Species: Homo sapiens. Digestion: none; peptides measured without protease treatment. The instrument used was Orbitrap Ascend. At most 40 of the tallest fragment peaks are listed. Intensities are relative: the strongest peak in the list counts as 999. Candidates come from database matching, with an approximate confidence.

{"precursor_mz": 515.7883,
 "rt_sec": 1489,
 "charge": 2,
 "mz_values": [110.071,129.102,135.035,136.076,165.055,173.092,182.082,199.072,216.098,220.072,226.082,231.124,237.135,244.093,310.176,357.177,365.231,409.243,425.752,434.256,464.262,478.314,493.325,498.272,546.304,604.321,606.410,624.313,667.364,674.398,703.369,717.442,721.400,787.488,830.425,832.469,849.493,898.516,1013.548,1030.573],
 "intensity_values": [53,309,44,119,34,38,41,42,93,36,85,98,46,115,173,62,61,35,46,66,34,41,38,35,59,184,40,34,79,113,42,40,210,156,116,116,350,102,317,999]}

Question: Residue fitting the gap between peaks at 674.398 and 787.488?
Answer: The spacing comes out at 113.090. That corresponds to leucine or isoleucine (L/I), residue mass 113.084.

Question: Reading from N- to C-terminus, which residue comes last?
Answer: Tyrosine (Y).

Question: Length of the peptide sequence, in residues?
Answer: Residues: 8.

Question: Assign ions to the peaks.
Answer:
182.082 y1+
310.176 y2+
409.243 y3+
546.304 y4+
674.398 y5+
787.488 y6+
244.093 b2+
357.177 b3+
721.400 b6+
849.493 b7+
898.516 y7-H2O+
226.082 b2-H2O+
604.321 b5-H2O+
832.469 b7-NH3+
216.098 a2+
1030.573 prec+
237.135 int HV
365.231 int KHV
478.314 int LKHV
493.325 int KHVK
110.071 immonium H
136.076 immonium Y

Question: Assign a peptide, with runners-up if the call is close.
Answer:
1. NELKHVKY [very high]

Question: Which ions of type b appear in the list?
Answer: b2, b3, b6 and b7.

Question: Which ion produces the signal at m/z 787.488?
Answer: The peak at m/z 787.488 comes from y6+, that is, the last 6 residues (LKHVKY), charge 1+.

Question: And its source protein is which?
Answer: Mothers against decapentaplegic homolog 4 (SMAD4, Q13485), residues 107 to 114.